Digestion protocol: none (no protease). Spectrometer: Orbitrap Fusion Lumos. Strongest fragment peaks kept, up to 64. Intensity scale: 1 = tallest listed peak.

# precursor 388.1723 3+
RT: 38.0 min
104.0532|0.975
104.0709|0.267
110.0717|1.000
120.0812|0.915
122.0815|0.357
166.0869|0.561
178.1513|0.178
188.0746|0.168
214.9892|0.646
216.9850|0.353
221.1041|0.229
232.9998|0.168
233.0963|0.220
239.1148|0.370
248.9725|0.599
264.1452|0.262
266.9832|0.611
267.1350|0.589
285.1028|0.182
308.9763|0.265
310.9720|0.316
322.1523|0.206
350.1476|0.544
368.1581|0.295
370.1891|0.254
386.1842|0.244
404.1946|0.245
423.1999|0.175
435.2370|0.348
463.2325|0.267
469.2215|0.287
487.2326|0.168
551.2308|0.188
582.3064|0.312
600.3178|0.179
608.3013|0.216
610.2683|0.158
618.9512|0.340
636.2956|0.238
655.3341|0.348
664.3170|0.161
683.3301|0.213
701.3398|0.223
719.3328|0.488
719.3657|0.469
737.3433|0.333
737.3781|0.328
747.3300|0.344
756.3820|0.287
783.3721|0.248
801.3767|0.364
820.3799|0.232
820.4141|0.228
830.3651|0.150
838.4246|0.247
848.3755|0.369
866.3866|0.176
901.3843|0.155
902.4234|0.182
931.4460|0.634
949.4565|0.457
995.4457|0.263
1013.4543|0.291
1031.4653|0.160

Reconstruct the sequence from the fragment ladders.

The precursor sits at m/z 388.1723 with charge 3+, so the neutral mass is 1161.495 Da.

Start at 19.018 (water plus a proton) and follow the y series from the C-terminus:
y1 166.0869: +147.0691 = F
y2 267.1350: +101.0481 = T
y3 404.1946: +137.0596 = H
y4 551.2308: +147.0362 = M(+15.99)
y5 664.3170: +113.0862 = L/I
y6 801.3767: +137.0597 = H
y7 902.4234: +101.0467 = T
y8 1031.4653: +129.0419 = E
What is left from the last y ion to MH+: 131.04 = M

So the match is METHIM[+15.9949]HTF, and its mass works out to 1161.495 Da. These steps cannot tell L from I.

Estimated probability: 0.99
Annotated peaks:
- y1, 166.0869
- y2, 267.1350
- y3, 404.1946
- y4, 551.2308
- y5, 664.3170
- y6, 801.3767
- y7, 902.4234
- y8, 1031.4653
- y3-H2O, 386.1842
- y4-CH4SO, 487.2326
- y5-CH4SO, 600.3178
- y6-CH4SO, 737.3781
- y7-CH4SO, 838.4246
- y8-H2O, 1013.4543
- a2, 233.0963
- internal-ETH-H2O, 350.1476
- internal-ETH, 368.1581
- immonium M, 104.0532
- immonium H, 110.0717
- immonium F, 120.0812